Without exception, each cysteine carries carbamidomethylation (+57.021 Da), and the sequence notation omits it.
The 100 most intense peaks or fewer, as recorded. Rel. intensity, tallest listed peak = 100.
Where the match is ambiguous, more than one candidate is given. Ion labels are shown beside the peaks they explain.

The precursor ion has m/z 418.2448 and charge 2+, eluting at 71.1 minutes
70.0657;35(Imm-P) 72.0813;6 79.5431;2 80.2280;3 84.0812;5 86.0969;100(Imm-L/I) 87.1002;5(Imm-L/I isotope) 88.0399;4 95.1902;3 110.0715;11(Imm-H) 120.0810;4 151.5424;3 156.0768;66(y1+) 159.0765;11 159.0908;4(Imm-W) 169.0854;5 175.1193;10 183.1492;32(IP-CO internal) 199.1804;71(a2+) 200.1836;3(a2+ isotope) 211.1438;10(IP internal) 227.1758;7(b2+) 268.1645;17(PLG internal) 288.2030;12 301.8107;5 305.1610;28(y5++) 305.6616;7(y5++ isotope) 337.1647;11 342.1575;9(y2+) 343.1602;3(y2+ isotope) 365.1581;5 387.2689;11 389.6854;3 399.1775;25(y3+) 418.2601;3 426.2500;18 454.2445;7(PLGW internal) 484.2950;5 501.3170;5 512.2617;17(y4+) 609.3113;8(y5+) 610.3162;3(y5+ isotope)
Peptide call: LIPLGWH [98%]
Formula: C42H62N10O8
Theoretical neutral mass: 834.4752 Da
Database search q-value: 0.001
Precursor neutral mass: 834.475 Da
Specificity: one end was not made by the enzyme

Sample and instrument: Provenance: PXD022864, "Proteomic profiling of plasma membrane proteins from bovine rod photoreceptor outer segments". Species in the dataset: Bos taurus and Mus musculus. The sample: material: retina serial section; section number: 3. The proteins underwent trypsin digestion. Instrument = Q Exactive HF; fragmentation = HCD.